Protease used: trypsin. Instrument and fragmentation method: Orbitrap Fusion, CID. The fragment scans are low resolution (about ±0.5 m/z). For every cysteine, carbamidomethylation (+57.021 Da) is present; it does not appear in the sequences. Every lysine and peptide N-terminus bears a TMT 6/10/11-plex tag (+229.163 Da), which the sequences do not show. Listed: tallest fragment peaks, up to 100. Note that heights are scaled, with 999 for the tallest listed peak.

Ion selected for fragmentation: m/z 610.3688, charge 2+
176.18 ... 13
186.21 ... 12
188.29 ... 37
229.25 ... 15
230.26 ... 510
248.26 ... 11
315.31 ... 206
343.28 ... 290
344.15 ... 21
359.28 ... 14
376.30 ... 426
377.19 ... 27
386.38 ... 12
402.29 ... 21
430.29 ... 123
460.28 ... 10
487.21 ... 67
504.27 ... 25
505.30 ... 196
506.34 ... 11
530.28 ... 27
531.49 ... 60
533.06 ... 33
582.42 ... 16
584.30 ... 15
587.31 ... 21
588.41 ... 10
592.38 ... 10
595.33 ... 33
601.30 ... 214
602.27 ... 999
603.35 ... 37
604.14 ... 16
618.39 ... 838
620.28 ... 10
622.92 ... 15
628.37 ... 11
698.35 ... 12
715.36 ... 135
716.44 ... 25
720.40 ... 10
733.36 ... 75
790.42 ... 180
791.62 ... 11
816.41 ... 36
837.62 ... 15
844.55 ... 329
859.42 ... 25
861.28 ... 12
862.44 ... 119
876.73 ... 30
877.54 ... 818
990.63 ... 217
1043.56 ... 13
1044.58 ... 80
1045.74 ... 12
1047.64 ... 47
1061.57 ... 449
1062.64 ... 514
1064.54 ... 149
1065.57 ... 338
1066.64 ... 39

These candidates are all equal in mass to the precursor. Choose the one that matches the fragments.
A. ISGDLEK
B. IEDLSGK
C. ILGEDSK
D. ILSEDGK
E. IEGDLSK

Option A. Matched b and y ion counts: 12 for A, 5 for B, 4 for C, 4 for D and 4 for E.

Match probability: 99%
Ion assignments: 376.30 (y1), 505.30 (y2), 618.39 (y3), 733.36 (y4), 790.42 (y5), 877.54 (y6), 343.28 (b1), 430.29 (b2), 602.27 (b4), 715.36 (b5), 844.55 (b6), 859.42 (y6-H2O), 315.31 (a1), 402.29 (a2), 816.41 (a6), 601.30 (prec-H2O++), 377.19 (y1 isotope), 506.34 (y2 isotope), 603.35 (b4 isotope)